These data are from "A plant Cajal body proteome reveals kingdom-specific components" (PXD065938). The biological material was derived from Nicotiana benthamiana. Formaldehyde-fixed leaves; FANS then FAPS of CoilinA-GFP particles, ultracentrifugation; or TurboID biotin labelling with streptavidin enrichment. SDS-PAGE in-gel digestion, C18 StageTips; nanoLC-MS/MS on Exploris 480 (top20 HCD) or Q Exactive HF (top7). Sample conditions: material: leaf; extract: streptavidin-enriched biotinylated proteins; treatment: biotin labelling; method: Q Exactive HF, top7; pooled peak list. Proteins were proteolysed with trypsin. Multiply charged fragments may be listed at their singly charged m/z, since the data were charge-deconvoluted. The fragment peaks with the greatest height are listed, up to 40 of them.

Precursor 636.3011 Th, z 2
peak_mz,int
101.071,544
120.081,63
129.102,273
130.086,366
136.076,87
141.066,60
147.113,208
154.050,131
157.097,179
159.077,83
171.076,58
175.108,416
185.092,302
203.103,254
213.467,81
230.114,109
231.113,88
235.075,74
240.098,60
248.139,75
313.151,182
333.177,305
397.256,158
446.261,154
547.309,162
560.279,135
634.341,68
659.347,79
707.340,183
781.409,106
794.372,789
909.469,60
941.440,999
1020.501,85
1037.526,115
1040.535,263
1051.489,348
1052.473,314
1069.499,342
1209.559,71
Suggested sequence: SM[+15.9949]QQFTDSLAK [90%]
Modified residues: oxidation on M2
Chemical formula: C53H86N14O20S
Monoisotopic mass: 1270.5864 Da
Precursor mass error: +1.0 ppm
Backbone bonds with an ion: 5 of 10
Precursor neutral mass: 1270.588 Da
Stretches of unproven order: S1-M2, T6-A10
Marked peaks:
- 101.07: immonium Q
- 120.08: immonium F
- 129.10: y1-H2O
- 130.09: y1-NH3
- 147.11: y1
- 171.08: b2-CH4SO
- 235.08: b2
- 634.34: y6
- 781.41: y7
- 909.47: y8
- 1020.50: y9-NH3
- 1037.53: y9